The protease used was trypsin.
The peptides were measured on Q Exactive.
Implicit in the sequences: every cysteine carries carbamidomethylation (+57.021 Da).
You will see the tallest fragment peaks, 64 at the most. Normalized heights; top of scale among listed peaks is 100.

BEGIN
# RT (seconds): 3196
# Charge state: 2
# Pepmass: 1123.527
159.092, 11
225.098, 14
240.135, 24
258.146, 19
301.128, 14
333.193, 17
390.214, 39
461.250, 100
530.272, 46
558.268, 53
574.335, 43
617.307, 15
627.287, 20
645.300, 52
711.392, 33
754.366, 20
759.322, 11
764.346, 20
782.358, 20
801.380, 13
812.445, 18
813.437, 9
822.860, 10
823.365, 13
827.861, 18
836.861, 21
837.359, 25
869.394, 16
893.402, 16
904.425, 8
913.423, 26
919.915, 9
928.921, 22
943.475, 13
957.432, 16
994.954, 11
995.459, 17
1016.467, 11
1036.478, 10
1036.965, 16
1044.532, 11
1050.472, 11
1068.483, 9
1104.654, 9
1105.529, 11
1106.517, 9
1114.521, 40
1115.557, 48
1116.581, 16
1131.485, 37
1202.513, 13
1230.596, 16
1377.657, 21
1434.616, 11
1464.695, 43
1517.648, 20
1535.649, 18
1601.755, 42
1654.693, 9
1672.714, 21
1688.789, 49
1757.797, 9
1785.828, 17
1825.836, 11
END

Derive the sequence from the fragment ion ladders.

For precursor m/z 1123.527 and charge 2+: neutral mass 2245.039 Da.

y fragments, read from the C-terminus, starting with one water and one proton (19.018):
y2 333.193: +314.175 = tentatively K + W, order unknown
y3 390.214: +57.021 = G
y4 461.250: +71.036 = A
y5 574.335: +113.085 = L/I
y6 711.392: +137.057 = H
y7 812.445: +101.053 = T
y8 943.475: +131.030 = M
y9 1044.532: +101.057 = T
y10 1115.557: +71.025 = A
y11 1230.596: +115.039 = D
y12 1377.657: +147.061 = F
y13 1464.695: +87.038 = S
y14 1601.755: +137.060 = H
y15 1688.789: +87.034 = S
y16 1825.836: +137.047 = H
Interval from the last y ion to the full peptide (MH+): 420.21 = an open gap

b-ion series, N-terminus onward, starting at 1.007 (a proton):
b? 258.146: +257.139 = tentatively E + K, or R + T, order unknown
b? 558.268: +300.122 = tentatively H + Y, or N + W, order unknown
b? 645.300: +87.032 = S
b? 782.358: +137.058 = H
b? 869.394: +87.036 = S
b? 1016.467: +147.073 = F
b? 1131.485: +115.018 = D
b? 1202.513: +71.028 = A
b? 1434.616: +232.103 = tentatively M + T, order unknown
b? 1535.649: +101.033 = T
b? 1672.714: +137.065 = H

Given the precursor mass, the b ion at 258.146 and the y ion at 1825.836 break bonds that are 163.07 apart: Y

So far the sequence reads <gap 257.139>YHSHSFDATMTHLAG<gap 314.175>, with masses in place of the unread parts. L = Leu or Ile.

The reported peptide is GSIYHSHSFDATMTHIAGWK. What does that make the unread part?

- GSI: calculated 257.138, observed 257.139
- WK: calculated 314.174, observed 314.175
The whole peptide comes to 2245.037 Da, against 2245.039 measured.

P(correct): 0.99
Peak assignments: imm. W (159.092), internal HS (225.098), b3-H2O+ (240.135), b3+ (258.146), internal YH (301.128), y2+ (333.193), y3+ (390.214), y4+ (461.250), a5+ (530.272), b5+ (558.268), y5+ (574.335), a6+ (617.307), b6-H2O+ (627.287), b6+ (645.300), y6+ (711.392), a7+ (754.366), b14-H2O++ (759.322), b7-H2O+ (764.346), b7+ (782.358), y14++ (801.380), y7+ (812.445), b15-H2O++ (827.861), b15++ (836.861), b15++ isotope (837.359), b8+ (869.394), b16++ (893.402), y16-H2O++ (904.425), y16++ (913.423), b17-H2O++ (919.915), b17++ (928.921), y8+ (943.475), b18++ (957.432), y17++ (994.954), y17++ isotope (995.459), b9+ (1016.467), y9+ (1044.532), b19++ (1050.472), prec-H2O++ (1114.521), y10+ (1115.557), b10+ (1131.485), b11+ (1202.513), y11+ (1230.596), y12+ (1377.657), b13+ (1434.616), y13+ (1464.695), b14-H2O+ (1517.648), b14+ (1535.649), y14+ (1601.755), b15-H2O+ (1654.693), b15+ (1672.714), y15+ (1688.789), y16+ (1825.836)